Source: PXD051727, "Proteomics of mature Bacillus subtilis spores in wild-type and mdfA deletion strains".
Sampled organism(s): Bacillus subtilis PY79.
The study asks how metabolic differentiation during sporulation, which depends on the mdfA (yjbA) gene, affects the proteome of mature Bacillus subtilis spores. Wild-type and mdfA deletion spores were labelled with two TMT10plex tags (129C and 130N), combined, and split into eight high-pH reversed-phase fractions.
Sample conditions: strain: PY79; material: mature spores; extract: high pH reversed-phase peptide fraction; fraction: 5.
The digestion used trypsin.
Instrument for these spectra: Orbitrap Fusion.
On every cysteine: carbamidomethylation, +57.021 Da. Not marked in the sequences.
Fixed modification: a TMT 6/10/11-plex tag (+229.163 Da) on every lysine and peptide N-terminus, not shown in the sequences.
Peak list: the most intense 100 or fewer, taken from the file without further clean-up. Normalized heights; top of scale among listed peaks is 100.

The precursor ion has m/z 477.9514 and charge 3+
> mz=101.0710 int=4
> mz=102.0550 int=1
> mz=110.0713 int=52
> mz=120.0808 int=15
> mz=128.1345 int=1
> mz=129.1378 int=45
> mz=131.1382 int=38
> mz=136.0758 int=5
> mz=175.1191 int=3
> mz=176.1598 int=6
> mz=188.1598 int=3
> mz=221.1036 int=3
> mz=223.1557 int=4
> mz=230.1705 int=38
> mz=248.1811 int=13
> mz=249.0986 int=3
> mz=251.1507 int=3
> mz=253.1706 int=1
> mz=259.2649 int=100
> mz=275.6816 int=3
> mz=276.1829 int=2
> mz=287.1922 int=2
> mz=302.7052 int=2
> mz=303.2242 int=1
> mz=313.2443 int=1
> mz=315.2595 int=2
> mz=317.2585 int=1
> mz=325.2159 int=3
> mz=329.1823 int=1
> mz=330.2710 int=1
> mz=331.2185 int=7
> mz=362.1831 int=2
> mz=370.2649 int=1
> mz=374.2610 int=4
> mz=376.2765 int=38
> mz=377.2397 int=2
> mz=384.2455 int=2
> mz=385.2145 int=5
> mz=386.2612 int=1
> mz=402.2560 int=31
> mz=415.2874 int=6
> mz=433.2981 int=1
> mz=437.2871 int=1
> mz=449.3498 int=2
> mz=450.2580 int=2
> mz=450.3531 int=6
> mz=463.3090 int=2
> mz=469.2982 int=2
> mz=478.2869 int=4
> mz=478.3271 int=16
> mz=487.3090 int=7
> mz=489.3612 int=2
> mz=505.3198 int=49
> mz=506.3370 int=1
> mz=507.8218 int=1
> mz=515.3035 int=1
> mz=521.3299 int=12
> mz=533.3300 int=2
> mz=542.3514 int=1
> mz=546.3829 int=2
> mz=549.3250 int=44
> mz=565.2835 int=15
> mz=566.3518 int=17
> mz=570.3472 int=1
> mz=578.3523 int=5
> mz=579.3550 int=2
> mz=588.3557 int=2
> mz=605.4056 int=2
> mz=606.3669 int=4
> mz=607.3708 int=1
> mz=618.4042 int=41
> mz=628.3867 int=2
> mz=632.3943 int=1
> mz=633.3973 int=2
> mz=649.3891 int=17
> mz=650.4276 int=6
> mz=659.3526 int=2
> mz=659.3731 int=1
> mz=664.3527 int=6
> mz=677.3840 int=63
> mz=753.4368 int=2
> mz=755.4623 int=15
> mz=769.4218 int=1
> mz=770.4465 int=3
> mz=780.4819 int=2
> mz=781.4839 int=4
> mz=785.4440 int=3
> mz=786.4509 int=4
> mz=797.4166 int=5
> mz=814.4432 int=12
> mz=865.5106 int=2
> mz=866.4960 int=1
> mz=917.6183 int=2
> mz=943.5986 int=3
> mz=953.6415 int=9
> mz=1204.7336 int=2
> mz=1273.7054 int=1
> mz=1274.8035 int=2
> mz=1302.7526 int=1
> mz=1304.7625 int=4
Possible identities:
#1 TAFQHLEK	medium
#2 TAFQHIEK	very low
I/L variants: identical fragment masses.
Measured neutral mass: 1430.832 Da
Marked peaks for the leading candidate: 101.07 -> imm. Q; 102.06 -> imm. E; 110.07 -> imm. H; 120.08 -> imm. F; 128.13 -> reporter; 129.14 -> reporter; 131.14 -> reporter; 223.16 -> int(HL-CO); 230.17 -> tag ion; 251.15 -> int(HL); 303.22 -> a1; 331.22 -> b1; 374.26 -> a2; 376.28 -> y1; 384.25 -> b2-H2O; 402.26 -> b2; 487.31 -> y2-H2O; 505.32 -> y2; 521.33 -> a3; 549.33 -> b3; 618.40 -> y3; 649.39 -> a4; 659.37 -> b4-H2O; 677.38 -> b4; 755.46 -> y4; 786.45 -> a5; 797.42 -> b5-NH3; 814.44 -> b5; 865.51 -> y5-H2O; 866.50 -> y5-NH3